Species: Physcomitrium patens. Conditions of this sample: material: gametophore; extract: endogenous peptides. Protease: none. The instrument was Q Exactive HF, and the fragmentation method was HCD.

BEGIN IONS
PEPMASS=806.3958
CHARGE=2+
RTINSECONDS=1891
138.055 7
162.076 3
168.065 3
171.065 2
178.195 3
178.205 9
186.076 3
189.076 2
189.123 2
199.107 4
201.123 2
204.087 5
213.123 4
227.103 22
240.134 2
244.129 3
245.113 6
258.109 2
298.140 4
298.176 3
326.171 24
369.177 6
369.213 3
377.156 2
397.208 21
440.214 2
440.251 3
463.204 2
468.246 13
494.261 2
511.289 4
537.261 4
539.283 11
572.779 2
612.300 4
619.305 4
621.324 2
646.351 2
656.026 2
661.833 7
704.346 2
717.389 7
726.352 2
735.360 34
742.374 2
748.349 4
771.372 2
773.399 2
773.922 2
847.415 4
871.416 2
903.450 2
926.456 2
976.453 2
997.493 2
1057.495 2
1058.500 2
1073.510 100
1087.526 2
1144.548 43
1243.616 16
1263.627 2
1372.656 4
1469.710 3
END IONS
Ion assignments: 1073.510 [y9]; 1144.548 [y10]; 735.360 [y13^2]; 326.171 [PEV internal]; 227.103 [PE internal]; 397.208 [APEV internal]; 1243.616 [y11]; 468.246 [b5]; 539.283 [b6]; 369.177 [b4]; 1372.656 [y12]; 511.289 [a6]; 847.415 [y7]; 619.305 [y5]; 199.107 [PE-CO internal]; 748.349 [y6]; 298.140 [APE internal]; 537.261 [y9^2]; 440.251 [a5]; 1469.710 [y13]; 240.134 [b3]; 726.352 [y13-H2O^2]; 494.261 [PEVAP internal]; 976.453 [y8]; 572.779 [y10^2]
Matches:
1) AAPEVAPEVESREVE, 0.99
Elemental formula: C68H110N18O27
Monoisotopic mass: 1610.7788 Da
Intensity explained: 75%
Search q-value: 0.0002
Precursor neutral mass: 1610.777 Da